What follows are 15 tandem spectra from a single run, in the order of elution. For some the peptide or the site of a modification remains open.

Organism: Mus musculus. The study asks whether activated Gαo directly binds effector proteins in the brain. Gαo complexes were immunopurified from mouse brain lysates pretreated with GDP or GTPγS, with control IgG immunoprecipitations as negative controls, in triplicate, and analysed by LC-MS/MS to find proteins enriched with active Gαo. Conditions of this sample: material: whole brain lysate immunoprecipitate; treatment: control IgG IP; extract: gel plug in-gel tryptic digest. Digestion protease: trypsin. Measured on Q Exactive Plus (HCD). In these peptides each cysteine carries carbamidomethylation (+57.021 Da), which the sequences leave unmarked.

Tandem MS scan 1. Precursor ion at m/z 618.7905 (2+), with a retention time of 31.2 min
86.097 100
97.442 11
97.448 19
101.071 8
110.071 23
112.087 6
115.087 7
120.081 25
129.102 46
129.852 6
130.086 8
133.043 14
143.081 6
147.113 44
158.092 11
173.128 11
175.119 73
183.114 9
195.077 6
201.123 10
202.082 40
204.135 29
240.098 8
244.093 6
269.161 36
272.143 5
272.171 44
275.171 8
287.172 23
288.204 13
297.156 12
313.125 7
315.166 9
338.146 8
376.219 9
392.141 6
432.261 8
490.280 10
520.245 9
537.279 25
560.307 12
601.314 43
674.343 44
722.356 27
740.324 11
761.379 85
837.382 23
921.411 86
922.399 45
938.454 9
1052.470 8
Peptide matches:
1. GGSLCSGGPSTAGK as its M+1 isotope, probability 0.99
Matched intensity: 52%
Assignments: [(86.097, "Imm-L/I"), (129.102, "y1-H2O"), (130.086, "y1-NH3"), (133.043, "Imm-C(cam)"), (147.113, "y1"), (173.128, "int. SL-CO"), (183.114, "int. SL-H2O"), (201.123, "int. SL"), (202.082, "b3"), (204.135, "y2"), (275.171, "y3"), (287.172, "a4"), (297.156, "b4-H2O"), (315.166, "b4"), (376.219, "y4"), (560.307, "y6"), (674.343, "y8"), (761.379, "y9"), (921.411, "y10")]

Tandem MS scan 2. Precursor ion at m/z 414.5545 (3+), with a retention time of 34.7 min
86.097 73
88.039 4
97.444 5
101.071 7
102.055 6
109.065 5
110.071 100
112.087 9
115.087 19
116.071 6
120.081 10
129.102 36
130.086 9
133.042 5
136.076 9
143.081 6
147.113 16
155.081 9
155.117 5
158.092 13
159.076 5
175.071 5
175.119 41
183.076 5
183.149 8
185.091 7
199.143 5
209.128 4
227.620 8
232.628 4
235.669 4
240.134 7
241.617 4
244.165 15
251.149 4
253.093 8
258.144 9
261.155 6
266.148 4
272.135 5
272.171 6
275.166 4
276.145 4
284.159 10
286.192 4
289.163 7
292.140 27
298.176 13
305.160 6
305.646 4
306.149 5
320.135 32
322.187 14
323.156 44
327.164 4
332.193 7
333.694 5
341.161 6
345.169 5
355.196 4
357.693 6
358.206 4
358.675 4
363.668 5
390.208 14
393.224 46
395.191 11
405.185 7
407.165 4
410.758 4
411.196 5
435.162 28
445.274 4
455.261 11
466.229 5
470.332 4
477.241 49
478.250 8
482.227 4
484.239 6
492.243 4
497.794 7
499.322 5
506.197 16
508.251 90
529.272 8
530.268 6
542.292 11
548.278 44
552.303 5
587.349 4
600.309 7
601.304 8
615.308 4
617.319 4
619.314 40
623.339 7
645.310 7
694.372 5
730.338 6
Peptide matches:
1. (+26.02)-EKEPIAASTNR, probability 0.60
2. other, probability 0.40
Assignments: [(86.097, "Imm-L/I"), (102.055, "Imm-E"), (112.087, "Imm-R-NH3"), (158.092, "y1-NH3"), (175.119, "y1"), (266.148, "b2-H2O"), (272.135, "y2-NH3"), (284.159, "b2"), (289.163, "y2"), (355.196, "int. KEP"), (390.208, "y3"), (395.191, "b3-H2O"), (477.241, "y4"), (492.243, "b4-H2O"), (530.268, "y5-H2O"), (548.278, "y5"), (601.304, "y6-H2O"), (619.314, "y6"), (623.339, "b5"), (694.372, "b6")]

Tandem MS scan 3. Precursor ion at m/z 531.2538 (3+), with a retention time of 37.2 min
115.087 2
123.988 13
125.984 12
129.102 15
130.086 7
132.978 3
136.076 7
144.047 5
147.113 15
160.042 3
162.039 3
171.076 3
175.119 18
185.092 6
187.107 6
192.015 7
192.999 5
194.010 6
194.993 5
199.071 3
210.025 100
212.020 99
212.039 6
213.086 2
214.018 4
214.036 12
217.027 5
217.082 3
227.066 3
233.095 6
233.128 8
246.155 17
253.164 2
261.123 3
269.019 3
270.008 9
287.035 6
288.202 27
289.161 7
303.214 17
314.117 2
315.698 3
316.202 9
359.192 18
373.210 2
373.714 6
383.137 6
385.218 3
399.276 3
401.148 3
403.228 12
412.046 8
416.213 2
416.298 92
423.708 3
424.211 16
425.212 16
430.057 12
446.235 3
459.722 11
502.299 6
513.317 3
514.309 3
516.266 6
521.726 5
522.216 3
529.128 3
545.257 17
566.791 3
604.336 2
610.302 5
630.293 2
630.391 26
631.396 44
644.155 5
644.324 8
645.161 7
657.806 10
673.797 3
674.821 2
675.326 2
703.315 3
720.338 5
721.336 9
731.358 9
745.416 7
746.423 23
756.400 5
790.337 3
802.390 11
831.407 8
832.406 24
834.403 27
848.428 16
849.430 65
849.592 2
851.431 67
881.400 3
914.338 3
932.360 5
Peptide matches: not identified

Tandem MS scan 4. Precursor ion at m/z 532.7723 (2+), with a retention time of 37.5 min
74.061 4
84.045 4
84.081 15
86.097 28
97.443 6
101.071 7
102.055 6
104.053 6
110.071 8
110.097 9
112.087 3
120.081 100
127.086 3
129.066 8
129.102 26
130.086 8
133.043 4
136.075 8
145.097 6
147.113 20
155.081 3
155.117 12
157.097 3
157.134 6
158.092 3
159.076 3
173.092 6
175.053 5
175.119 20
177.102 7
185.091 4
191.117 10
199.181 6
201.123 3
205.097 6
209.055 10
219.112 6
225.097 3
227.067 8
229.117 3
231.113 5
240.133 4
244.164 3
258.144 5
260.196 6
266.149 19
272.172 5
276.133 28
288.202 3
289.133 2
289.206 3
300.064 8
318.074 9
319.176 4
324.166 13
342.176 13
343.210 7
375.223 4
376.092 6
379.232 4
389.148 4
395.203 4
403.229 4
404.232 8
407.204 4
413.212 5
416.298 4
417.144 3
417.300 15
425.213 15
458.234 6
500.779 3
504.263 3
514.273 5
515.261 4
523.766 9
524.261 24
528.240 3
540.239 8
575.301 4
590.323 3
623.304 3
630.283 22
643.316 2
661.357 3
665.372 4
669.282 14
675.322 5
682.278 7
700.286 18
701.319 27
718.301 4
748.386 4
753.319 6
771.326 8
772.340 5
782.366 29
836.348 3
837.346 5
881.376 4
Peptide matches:
1. (+26.02)-QKLEDSYR, probability 0.80
2. other, probability 0.20
Assignments: [(84.045, "Imm-E-H2O"), (84.081, "Imm-K-NH3"), (86.097, "Imm-L/I"), (101.071, "Imm-Q"), (102.055, "Imm-E"), (112.087, "Imm-R-NH3"), (127.086, "a1"), (136.075, "Imm-Y"), (155.081, "b1"), (158.092, "y1-NH3"), (175.119, "y1"), (266.149, "b2-NH3"), (379.232, "b3-NH3"), (407.204, "y3-H2O"), (425.213, "y3"), (523.766, "parent-H2O^2+"), (524.261, "parent-NH3^2+"), (540.239, "y4"), (623.304, "b5-NH3"), (669.282, "y5"), (782.366, "y6")]

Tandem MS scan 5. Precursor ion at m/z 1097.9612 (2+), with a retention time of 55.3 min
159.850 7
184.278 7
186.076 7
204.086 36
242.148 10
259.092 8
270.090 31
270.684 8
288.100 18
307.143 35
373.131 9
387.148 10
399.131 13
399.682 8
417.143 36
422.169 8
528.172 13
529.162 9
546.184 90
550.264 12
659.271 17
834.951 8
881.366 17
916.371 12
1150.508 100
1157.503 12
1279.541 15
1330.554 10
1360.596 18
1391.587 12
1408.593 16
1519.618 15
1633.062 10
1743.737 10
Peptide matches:
1. (+42.01)-MNEEIQEEPATSEDKDCK, probability 0.85
2. other, probability 0.15
Error: +1.7 ppm | Matched intensity: 75%
Assignments: [(242.148, "int. IQ"), (259.092, "int. EE"), (270.090, "b2-H2O"), (288.100, "b2"), (307.143, "y2"), (387.148, "int. QEE"), (399.131, "b3-H2O"), (417.143, "b3"), (422.169, "y3"), (528.172, "b4-H2O"), (529.162, "b4-NH3"), (546.184, "b4"), (550.264, "y4"), (659.271, "b5"), (881.366, "y7"), (916.371, "b7"), (1150.508, "y10"), (1279.541, "y11"), (1408.593, "y12"), (1519.618, "y13-NH3")]

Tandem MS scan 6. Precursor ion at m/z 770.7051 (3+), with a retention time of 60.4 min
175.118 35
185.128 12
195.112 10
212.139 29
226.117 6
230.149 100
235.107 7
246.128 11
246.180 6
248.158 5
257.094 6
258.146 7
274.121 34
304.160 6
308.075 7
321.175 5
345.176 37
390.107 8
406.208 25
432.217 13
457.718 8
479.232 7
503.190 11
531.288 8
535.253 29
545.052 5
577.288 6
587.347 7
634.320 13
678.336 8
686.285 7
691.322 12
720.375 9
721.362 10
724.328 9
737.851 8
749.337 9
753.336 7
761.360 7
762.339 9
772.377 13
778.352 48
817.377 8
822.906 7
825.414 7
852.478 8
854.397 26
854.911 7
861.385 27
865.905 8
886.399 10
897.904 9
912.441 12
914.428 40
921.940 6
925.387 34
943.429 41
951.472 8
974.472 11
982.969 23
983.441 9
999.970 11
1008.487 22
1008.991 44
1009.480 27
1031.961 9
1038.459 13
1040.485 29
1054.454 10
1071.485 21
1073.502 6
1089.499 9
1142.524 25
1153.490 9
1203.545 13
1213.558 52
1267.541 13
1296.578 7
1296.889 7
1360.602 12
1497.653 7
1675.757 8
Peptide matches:
1. TKN(+0.98)GLSPLHM(+15.99)AAQGDHVECVK as its M+1 isotope, probability 0.90
Matched intensity: 47%
Assignments: [(212.139, "b2-H2O"), (230.149, "b2"), (246.180, "y2"), (258.146, "b5^2+"), (345.176, "b3"), (406.208, "y3"), (535.253, "y4"), (634.320, "y5"), (749.337, "y13^2+"), (761.360, "b15-NH3^2+"), (854.397, "y15^2+"), (886.399, "y7"), (897.904, "y16^2+"), (943.429, "y8"), (982.969, "y18^2+"), (1008.487, "y19-CH4SO^2+"), (1008.991, "y19-CH4SO^2+ isotope"), (1031.961, "y19-NH3^2+"), (1040.485, "y19^2+"), (1054.454, "y9-NH3"), (1071.485, "y9"), (1142.524, "y10"), (1213.558, "y11"), (1360.602, "y12"), (1497.653, "y13")]

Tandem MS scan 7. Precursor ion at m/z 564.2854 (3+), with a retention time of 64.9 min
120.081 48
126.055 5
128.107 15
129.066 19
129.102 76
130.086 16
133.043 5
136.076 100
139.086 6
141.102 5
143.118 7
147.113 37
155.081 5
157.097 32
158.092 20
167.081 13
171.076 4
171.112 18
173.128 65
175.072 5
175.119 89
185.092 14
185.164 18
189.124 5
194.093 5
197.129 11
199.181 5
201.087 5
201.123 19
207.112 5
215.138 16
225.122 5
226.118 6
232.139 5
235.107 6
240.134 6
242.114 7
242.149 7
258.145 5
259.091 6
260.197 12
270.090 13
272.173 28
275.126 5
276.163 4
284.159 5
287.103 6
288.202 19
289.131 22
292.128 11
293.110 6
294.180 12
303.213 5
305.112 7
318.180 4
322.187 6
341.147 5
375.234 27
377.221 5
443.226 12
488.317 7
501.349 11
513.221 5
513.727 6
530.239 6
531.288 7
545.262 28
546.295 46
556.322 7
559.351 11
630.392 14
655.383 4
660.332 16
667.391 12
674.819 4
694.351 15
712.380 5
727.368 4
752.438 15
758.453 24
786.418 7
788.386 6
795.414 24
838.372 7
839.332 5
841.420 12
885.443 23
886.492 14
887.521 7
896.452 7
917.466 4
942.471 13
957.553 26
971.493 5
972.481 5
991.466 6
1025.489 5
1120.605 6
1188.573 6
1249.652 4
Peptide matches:
1. (+42.01)-AAGAEEYAQQEVVKR, probability 0.85
2. other, probability 0.15
Error: +1.3 ppm | Matched intensity: 26%
Assignments: [(136.076, "Imm-Y"), (157.097, "a2"), (158.092, "y1-NH3"), (167.081, "b2-H2O"), (175.119, "y1"), (185.092, "b2"), (242.114, "b3"), (303.213, "y2"), (501.349, "y4"), (630.392, "y5"), (758.453, "y6"), (957.553, "y8"), (1120.605, "y9"), (1249.652, "y10")]

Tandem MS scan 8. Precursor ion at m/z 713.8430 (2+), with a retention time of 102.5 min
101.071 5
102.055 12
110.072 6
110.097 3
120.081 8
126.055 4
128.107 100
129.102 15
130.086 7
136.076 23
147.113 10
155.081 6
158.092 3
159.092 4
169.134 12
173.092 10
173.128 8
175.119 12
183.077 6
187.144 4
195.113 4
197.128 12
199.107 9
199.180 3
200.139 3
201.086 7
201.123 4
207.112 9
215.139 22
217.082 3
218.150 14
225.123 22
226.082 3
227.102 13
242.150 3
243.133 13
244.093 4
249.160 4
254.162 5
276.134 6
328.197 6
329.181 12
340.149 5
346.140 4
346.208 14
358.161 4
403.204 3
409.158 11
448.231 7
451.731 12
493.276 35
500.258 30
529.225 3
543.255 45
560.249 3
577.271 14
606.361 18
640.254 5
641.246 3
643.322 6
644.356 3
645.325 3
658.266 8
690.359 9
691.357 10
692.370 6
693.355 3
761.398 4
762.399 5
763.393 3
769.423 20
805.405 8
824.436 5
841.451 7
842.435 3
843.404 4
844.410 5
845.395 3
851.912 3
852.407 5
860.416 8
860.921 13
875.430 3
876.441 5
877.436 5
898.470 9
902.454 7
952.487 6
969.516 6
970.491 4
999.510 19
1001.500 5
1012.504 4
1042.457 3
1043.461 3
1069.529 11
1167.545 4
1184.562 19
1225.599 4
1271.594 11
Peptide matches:
1. (+42.01)-LSDGNEYLFQAK, probability 0.85
2. other, probability 0.15
Error: -4.3 ppm | Matched intensity: 49%
Assignments: [(101.071, "Imm-Q"), (102.055, "Imm-E"), (120.081, "Imm-F"), (128.107, "a1"), (129.102, "y1-H2O"), (130.086, "y1-NH3"), (136.076, "Imm-Y"), (147.113, "y1"), (200.139, "y2-H2O"), (201.123, "y2-NH3"), (215.139, "a2"), (218.150, "y2"), (225.123, "b2-H2O"), (226.082, "int. NE-H2O"), (243.133, "b2"), (244.093, "int. NE"), (276.134, "int. FQ"), (328.197, "y3-H2O"), (329.181, "y3-NH3"), (340.149, "b3-H2O"), (346.208, "y3"), (358.161, "b3"), (493.276, "y4"), (529.225, "b5"), (606.361, "y5"), (640.254, "b6-H2O"), (641.246, "b6-NH3"), (658.266, "b6"), (769.423, "y6"), (898.470, "y7"), (1012.504, "y8"), (1069.529, "y9"), (1184.562, "y10"), (1271.594, "y11")]

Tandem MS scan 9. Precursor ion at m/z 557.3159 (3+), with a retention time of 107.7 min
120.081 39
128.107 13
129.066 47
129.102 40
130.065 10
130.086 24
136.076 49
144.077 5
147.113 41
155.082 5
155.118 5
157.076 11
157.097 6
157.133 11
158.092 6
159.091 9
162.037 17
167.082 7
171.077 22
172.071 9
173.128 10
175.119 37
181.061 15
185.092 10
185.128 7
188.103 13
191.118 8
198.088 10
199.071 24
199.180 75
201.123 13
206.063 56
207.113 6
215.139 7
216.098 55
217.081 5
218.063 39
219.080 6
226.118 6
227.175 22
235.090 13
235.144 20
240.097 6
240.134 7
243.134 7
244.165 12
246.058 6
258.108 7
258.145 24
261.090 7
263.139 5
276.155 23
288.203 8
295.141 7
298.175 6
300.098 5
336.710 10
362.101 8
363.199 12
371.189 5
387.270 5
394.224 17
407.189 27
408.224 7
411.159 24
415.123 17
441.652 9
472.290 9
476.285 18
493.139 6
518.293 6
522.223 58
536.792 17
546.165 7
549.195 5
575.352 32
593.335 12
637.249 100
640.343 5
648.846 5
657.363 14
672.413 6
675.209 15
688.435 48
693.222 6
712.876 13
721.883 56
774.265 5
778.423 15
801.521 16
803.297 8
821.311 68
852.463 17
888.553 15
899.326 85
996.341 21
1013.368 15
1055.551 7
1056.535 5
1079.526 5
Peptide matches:
1. LIEQLGLDDRELVR as its M+1 isotope, probability 0.99
Matched intensity: 17%
Assignments: [(158.092, "y1-NH3"), (175.119, "y1"), (199.180, "a2"), (227.175, "b2"), (336.710, "y5^2+"), (387.270, "y3"), (394.224, "y6^2+"), (536.792, "y9^2+"), (593.335, "y10^2+"), (648.846, "y11-NH3^2+"), (657.363, "y11^2+"), (672.413, "y5"), (712.876, "y12-H2O^2+"), (721.883, "y12^2+"), (778.423, "y13^2+"), (1055.551, "y9-NH3")]

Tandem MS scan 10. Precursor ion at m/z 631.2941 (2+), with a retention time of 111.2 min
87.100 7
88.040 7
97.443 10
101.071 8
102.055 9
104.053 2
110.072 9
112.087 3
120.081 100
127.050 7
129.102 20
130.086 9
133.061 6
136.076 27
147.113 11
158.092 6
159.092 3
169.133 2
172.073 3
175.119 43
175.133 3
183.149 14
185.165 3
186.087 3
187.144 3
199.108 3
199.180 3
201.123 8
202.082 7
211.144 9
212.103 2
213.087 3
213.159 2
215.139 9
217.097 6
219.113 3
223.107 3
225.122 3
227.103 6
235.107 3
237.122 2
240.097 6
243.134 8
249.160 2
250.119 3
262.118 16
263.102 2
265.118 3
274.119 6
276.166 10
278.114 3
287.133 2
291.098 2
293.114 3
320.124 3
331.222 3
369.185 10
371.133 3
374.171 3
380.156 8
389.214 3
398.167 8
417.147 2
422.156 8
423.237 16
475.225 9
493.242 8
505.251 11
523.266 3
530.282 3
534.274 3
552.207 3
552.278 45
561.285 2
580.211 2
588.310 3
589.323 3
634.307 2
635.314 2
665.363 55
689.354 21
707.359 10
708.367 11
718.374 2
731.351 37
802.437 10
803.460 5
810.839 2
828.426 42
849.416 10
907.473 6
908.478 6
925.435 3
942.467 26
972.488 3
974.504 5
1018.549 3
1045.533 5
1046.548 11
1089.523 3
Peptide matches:
1. GN(+0.98)FNYIEFTR, probability 0.99
Error: -3.1 ppm | Matched intensity: 48%
Assignments: [(102.055, "Imm-E"), (112.087, "Imm-R-NH3"), (120.081, "Imm-F"), (136.076, "Imm-Y"), (158.092, "y1-NH3"), (175.119, "y1"), (215.139, "int. IE-CO"), (225.122, "int. IE-H2O"), (235.107, "int. N(+0.98)F-CO"), (243.134, "int. IE"), (250.119, "int. NY-CO"), (262.118, "int. FN"), (263.102, "int. N(+0.98)F"), (276.166, "y2"), (278.114, "int. NY"), (320.124, "b3"), (423.237, "y3"), (552.278, "y4"), (665.363, "y5"), (828.426, "y6"), (925.435, "y7-NH3"), (942.467, "y7")]

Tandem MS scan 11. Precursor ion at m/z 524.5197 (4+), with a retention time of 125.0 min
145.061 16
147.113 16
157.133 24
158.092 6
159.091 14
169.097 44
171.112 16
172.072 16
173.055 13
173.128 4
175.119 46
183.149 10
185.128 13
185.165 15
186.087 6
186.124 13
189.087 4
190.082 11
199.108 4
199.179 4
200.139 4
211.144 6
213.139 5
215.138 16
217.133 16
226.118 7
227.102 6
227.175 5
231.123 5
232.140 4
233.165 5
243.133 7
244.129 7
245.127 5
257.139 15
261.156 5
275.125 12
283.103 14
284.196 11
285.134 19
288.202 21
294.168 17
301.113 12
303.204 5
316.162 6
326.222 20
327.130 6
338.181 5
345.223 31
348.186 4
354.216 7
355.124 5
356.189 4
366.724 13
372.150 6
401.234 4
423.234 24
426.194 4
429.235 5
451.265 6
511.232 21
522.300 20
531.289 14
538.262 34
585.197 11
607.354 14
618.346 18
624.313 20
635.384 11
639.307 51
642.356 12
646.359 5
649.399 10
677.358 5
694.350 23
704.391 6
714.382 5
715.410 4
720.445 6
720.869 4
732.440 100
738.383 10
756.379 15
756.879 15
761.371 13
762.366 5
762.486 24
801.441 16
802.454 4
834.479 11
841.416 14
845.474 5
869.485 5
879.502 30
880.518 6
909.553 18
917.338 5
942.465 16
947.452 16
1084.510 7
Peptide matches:
1. N(+0.98)GQALVALDKHWHLGCFK, probability 0.80
2. NGQ(+0.98)ALVALDKHWHLGCFK, probability 0.10
The site of the modification is ambiguous.
Assignments, taking the likeliest candidate: [(145.061, "a2"), (147.113, "y1"), (159.091, "Imm-W"), (173.055, "b2"), (283.103, "b3-H2O"), (301.113, "b3"), (355.124, "b4-NH3"), (372.150, "b4"), (511.232, "y4"), (624.313, "y5"), (756.379, "y12^2+"), (756.879, "y12^2+ isotope"), (761.371, "y6"), (947.452, "y7"), (1084.510, "y8")]

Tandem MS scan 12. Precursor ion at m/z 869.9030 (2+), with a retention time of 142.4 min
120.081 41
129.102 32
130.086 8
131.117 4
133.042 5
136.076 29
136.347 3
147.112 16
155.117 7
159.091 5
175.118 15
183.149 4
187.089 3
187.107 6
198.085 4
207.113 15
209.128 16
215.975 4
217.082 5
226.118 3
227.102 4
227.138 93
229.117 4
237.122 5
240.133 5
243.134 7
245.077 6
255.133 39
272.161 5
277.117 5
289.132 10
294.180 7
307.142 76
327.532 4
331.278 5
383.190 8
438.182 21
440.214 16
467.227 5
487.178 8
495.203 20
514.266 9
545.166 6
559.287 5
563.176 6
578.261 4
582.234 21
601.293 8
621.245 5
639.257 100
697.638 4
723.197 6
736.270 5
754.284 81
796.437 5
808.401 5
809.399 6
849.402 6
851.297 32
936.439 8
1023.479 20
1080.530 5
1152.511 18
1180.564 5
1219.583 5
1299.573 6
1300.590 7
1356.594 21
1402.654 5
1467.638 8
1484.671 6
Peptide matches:
1. (+26.02)-EVQGFESSTFSGYFK, probability 0.90
Error: +1.6 ppm | Matched intensity: 40%
Assignments: [(120.081, "Imm-F"), (129.102, "y1-H2O"), (130.086, "y1-NH3"), (136.076, "Imm-Y"), (147.112, "y1"), (227.138, "a2"), (237.122, "b2-H2O"), (255.133, "b2"), (294.180, "y2"), (383.190, "b3"), (440.214, "b4"), (514.266, "y4"), (601.293, "y5"), (849.402, "y7"), (936.439, "y8"), (1023.479, "y9"), (1152.511, "y10"), (1299.573, "y11"), (1356.594, "y12"), (1467.638, "y13-NH3"), (1484.671, "y13")]

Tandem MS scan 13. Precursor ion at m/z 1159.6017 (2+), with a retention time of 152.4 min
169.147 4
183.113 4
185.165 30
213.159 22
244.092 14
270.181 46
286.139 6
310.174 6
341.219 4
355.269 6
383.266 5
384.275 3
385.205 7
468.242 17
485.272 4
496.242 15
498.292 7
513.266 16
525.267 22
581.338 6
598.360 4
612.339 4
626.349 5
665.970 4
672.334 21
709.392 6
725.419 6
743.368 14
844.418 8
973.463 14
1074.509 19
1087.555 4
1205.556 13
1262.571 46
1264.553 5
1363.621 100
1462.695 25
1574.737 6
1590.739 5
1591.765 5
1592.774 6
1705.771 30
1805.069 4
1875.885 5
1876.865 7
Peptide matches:
1. IVGLDQVTGMTETAFGSAYKTK as its M+1 isotope, probability 0.80
2. other, probability 0.20
Assignments: [(185.165, "a2"), (213.159, "b2"), (270.181, "b3"), (286.139, "int. GLD"), (355.269, "a4"), (383.266, "b4"), (385.205, "int. VGLD"), (498.292, "b5"), (626.349, "b6"), (725.419, "b7"), (1574.737, "y15-H2O"), (1592.774, "y15")]

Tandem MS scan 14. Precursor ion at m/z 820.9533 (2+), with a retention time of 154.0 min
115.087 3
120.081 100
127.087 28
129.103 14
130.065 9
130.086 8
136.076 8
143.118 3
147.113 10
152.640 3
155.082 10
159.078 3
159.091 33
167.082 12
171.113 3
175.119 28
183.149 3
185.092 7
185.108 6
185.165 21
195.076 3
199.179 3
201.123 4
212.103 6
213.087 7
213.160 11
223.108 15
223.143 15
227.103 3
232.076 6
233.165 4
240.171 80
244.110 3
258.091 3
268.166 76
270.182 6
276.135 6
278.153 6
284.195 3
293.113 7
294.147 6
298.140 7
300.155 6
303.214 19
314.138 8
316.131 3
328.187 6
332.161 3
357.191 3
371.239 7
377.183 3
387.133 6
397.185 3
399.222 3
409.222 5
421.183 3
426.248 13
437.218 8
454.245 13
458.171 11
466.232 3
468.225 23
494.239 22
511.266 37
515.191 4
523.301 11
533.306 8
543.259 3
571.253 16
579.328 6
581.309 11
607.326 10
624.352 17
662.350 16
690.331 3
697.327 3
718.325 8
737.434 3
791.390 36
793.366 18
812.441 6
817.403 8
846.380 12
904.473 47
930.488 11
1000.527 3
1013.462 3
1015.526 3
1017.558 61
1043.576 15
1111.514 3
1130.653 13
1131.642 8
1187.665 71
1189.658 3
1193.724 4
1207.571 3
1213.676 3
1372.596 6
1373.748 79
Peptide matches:
1. (+26.02)-QLWGLLIEETEKR, probability 0.90
Error: -0.8 ppm | Matched intensity: 55%
Assignments: [(127.087, "a1"), (143.118, "int. GL-CO"), (155.082, "b1"), (159.091, "Imm-W"), (171.113, "int. GL"), (175.119, "y1"), (240.171, "a2"), (244.110, "int. WG"), (268.166, "b2"), (284.195, "int. GLL"), (303.214, "y2"), (357.191, "int. LWG"), (426.248, "a3"), (437.218, "b3-NH3"), (454.245, "b3"), (494.239, "b4-NH3"), (511.266, "b4"), (533.306, "y4"), (607.326, "b5-NH3"), (624.352, "b5"), (662.350, "y5"), (737.434, "b6"), (791.390, "y6"), (812.441, "parent-NH3^2+"), (904.473, "y7"), (1000.527, "y8-NH3"), (1017.558, "y8"), (1187.665, "y10"), (1373.748, "y11")]

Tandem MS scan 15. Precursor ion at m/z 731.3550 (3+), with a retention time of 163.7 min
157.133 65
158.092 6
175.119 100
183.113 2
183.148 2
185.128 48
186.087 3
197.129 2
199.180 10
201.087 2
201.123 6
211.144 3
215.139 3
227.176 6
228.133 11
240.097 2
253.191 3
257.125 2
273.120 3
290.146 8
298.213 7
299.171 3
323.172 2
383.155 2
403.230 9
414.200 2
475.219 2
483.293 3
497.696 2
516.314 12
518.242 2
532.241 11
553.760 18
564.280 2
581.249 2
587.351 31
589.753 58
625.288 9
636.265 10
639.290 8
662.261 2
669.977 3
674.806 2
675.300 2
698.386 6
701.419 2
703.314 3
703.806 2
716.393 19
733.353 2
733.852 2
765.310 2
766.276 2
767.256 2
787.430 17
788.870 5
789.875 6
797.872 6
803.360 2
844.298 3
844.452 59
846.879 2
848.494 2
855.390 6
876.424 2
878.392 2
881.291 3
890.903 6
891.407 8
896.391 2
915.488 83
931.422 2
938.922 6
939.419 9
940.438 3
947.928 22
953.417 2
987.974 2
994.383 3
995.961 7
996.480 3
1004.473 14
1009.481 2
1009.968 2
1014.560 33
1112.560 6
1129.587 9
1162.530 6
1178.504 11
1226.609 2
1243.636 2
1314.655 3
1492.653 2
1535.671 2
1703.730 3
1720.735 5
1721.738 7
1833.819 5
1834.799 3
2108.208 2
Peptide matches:
1. ALINADELANDVAGAEALLDR and a calcium ion in place of two protons (+37.947 Da), position not fixed by the fragments, probability 0.90
Assignments: [(157.133, "a2"), (158.092, "y1-NH3"), (175.119, "y1"), (185.128, "b2"), (186.087, "int. NA"), (199.180, "int. LI-CO"), (201.087, "int. AE"), (227.176, "int. LI"), (228.133, "int. IN"), (273.120, "y2-NH3"), (290.146, "y2"), (298.213, "b3"), (299.171, "int. INA"), (403.230, "y3"), (414.200, "int. INAD"), (483.293, "b5"), (516.314, "y4"), (587.351, "y5"), (669.977, "y19^3+"), (698.386, "y6-H2O"), (716.393, "y6"), (765.310, "b7"), (787.430, "y7"), (788.870, "y15-H2O^2+"), (797.872, "y15^2+"), (844.452, "y8"), (846.879, "y16-NH3^2+"), (855.390, "y16^2+"), (878.392, "b8"), (890.903, "y17^2+"), (891.407, "y17^2+ isotope"), (915.488, "y9"), (931.422, "b9-H2O"), (938.922, "y18-H2O^2+"), (939.419, "y18-NH3^2+"), (947.928, "y18^2+"), (995.961, "y19-NH3^2+"), (1004.473, "y19^2+"), (1014.560, "y10"), (1112.560, "y11-NH3"), (1129.587, "y11"), (1178.504, "b11"), (1226.609, "y12-NH3"), (1243.636, "y12"), (1314.655, "y13")]